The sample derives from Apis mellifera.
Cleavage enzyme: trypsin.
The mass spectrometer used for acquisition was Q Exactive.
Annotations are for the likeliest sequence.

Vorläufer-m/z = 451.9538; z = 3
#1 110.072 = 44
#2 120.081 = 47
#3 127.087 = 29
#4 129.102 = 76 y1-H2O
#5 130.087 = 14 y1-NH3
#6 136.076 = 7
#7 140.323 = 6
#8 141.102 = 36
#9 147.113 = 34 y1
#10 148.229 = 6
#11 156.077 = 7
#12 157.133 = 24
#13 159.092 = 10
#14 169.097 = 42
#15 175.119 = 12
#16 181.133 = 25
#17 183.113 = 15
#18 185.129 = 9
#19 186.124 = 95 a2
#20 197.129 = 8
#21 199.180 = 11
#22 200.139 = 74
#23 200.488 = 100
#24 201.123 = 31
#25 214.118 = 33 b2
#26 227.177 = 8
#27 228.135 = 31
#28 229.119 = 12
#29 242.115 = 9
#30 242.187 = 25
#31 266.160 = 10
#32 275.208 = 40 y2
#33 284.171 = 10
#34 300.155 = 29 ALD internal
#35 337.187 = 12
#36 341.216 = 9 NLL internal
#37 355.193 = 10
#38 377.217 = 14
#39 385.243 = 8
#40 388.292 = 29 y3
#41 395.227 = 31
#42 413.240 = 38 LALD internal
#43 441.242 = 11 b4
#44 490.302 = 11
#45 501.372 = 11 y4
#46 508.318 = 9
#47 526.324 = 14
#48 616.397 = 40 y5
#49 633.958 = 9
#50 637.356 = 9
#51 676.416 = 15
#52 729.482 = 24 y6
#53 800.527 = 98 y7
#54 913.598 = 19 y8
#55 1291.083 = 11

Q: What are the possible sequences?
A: NVNLLALDILKK
Assignment confidence: 99%
Could also be: -

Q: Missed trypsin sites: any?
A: Cleavage did not occur after K11; the total is 1.

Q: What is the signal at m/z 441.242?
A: Identity of m/z 441.242: b4 - the first 4 residues (NVNL), charge 1+.